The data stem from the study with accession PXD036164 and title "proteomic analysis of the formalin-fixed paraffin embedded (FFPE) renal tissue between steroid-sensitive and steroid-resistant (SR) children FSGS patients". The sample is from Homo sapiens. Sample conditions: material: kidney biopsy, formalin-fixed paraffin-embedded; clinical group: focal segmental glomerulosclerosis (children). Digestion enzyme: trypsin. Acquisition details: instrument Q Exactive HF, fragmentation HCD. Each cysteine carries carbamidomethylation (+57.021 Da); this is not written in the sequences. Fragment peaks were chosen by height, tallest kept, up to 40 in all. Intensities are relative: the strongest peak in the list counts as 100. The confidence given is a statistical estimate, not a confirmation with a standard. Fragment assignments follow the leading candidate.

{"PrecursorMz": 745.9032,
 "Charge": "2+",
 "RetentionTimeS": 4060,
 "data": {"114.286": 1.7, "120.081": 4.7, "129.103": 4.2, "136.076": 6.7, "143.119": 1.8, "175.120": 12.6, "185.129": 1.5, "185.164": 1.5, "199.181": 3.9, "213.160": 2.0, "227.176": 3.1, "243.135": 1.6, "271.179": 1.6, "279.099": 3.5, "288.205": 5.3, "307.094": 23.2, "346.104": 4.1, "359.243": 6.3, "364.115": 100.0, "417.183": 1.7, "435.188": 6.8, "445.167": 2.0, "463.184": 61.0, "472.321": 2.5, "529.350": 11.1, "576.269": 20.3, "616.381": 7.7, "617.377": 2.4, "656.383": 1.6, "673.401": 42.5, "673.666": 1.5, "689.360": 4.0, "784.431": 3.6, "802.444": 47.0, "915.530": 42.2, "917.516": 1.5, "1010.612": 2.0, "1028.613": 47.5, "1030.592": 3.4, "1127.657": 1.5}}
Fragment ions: y1 +R at 175.120, y2 +L at 288.205, y3 +A at 359.243, y4 +L at 472.321, y5 +G at 529.350, y6 +S at 616.381, y7 +G at 673.401, y8 +E at 802.444, y9 +L at 915.530, y10 +L at 1028.613, b2 +(fo)-DY at 307.094, b3 +G at 364.115, b4 +V at 463.184, b5 +L at 576.269, b6 +L at 689.360, y2-NH3 at 271.179, y8-H2O at 784.431, y10-H2O at 1010.612, b3-H2O at 346.104, a2 at 279.099, a4 at 435.188, internal LA at 185.129, internal VL-CO at 185.164, internal LL-CO at 199.181, internal VL at 213.160, internal LL at 227.176, internal LE at 243.135, imm(Y) at 136.076
Proposed peptides:
  (fo)-DYGVLLEGSGLALR (0.90)
Modifications: formylation on the N-terminus | Molecular formula: C66H107N17O22 | Theoretical neutral mass: 1489.7777 Da | Precursor mass error: +9.5 ppm | Share of listed intensity explained: 94% | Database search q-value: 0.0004 | Residues the ladder does not order: D1-Y2